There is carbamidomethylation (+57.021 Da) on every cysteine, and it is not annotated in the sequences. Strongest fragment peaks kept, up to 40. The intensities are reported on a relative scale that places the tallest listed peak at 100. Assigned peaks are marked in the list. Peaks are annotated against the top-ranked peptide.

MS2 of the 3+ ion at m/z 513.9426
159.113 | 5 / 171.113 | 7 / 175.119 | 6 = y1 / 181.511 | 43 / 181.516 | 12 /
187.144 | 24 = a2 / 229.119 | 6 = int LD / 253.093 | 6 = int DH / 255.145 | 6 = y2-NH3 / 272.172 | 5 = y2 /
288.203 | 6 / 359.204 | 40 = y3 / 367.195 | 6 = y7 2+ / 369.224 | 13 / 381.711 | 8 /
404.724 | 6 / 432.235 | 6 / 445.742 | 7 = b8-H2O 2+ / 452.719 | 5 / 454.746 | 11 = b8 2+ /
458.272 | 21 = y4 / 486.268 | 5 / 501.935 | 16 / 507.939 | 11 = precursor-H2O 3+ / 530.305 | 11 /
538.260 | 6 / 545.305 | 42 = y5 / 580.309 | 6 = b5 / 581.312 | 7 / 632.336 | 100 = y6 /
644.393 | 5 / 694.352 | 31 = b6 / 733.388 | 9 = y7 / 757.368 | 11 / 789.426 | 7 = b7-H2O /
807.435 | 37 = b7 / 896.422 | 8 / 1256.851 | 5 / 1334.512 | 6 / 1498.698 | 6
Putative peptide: TLDHINLTSSVSPR
Probability correct: 0.99
Modified residues: none
Formula: C65H110N20O23
Bonds covered: 9 of 13
Protein: Uncharacterized protein (CHLRE_12g484900v5, A0A2K3D1R4)
Protein positions: 115-128
Precursor neutral mass: 1538.806 Da

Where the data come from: Species: Chlamydomonas reinhardtii. Conditions of this sample: strain: CC-4422 (dhc1b-3, mt+); genotype: dhc1b-3 temperature-sensitive dynein-2 heavy chain mutant; material: cilia; treatment: 34 °C for 10 hours, in situ DSSO cross-linking; medium: Tris-acetate-phosphate (TAP); extract: DSSO cross-linked peptides, size exclusion chromatography fraction; fraction: SEC A2. Digestion protease: trypsin. MS used: Orbitrap Eclipse.